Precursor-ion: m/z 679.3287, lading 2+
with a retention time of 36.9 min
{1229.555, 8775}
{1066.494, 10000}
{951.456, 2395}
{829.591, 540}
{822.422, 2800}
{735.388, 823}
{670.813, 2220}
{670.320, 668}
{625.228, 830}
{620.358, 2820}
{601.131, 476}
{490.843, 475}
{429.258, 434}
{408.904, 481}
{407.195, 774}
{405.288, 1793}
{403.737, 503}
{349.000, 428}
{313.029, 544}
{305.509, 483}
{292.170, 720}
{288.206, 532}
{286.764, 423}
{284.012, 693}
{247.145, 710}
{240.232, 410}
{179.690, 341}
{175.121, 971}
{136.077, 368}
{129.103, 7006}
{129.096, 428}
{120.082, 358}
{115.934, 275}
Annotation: 120.082 -> imm. F; 136.077 -> imm. Y; 175.121 -> y1; 288.206 -> y2; 292.170 -> b2; 407.195 -> b3; 620.358 -> y5; 670.320 -> precursor-H2O++; 670.813 -> precursor-NH3++; 735.388 -> y6; 822.422 -> y7; 951.456 -> y8; 1066.494 -> y9; 1229.555 -> y10
Plausible peptides:
- KYDESDNAFIR (confident, 99%)
Modifications: none
Chemical formula: C59H88N16O21
Monoisotopic mass: 1356.6310 Da
Error: +8.7 ppm
Matched intensity: 66%
Cleavages seen: 8 of 10
From protein: Mitochondrial import inner membrane translocase subunit TIM44 (TIMM44, O43615)
Protein positions: 264-274
Organism: Homo sapiens
Order not shown by the fragments: N7-F9

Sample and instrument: Sample source (organism): Homo sapiens. Fragmentation type: HCD.